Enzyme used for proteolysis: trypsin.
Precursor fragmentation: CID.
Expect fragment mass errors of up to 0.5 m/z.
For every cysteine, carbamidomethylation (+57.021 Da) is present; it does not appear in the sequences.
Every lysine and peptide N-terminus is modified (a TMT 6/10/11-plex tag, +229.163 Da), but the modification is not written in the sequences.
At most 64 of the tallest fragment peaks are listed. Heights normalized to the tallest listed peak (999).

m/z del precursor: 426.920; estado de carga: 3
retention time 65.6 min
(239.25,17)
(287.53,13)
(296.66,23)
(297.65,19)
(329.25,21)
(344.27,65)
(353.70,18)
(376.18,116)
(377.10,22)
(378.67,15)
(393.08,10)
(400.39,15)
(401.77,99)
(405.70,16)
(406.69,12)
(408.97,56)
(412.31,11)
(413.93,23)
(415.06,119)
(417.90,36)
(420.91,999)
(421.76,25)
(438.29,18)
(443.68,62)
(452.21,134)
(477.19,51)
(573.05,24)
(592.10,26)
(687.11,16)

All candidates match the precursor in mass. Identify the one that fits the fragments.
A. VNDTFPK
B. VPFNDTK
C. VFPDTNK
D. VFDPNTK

B = VPFNDTK. How many b and y ions does each candidate match? 3 for A, 9 for B, 6 for C and 7 for D.

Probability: 99%
Annotation:
296.66  y3++
329.25  b1
344.27  b4++
376.18  y1
377.10  y1 M+1
401.77  b5++
420.91  prec-H2O+++
452.21  b6++
477.19  y2
573.05  b3
592.10  y3